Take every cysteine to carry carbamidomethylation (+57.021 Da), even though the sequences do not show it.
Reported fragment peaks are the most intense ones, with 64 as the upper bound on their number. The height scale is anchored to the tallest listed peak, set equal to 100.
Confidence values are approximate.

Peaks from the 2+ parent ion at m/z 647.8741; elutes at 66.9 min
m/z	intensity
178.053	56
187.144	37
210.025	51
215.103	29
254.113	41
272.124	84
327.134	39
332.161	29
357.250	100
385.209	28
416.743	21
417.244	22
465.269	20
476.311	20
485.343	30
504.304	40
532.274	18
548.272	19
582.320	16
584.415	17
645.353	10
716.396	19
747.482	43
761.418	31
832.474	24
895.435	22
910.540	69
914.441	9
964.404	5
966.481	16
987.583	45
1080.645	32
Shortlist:
1) [Delta:H(2)C(2)]-TSGLYYVKPLK: 85%
Modifications: an acetaldehyde adduct on the N-terminus; Monoisotopic mass: 1293.7333 Da; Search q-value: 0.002; Measured neutral mass: 1293.734 Da
What each peak is: 357.250 is y3 +PLK, 485.343 is y4 +K, 584.415 is y5 +V, 747.482 is y6 +Y, 910.540 is y7 +Y, 1080.645 is y9 +GL, 215.103 is b2 +[Delta:H(2)C(2)]-TS, 272.124 is b3 +G, 385.209 is b4 +L, 548.272 is b5 +Y, 254.113 is b3-H2O, 327.134 is internal YY

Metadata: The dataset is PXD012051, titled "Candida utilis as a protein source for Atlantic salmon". Organism(s): Salmo salar. Experimental condition: material: blood plasma. Cleaved with trypsin. Data acquired on Q Exactive.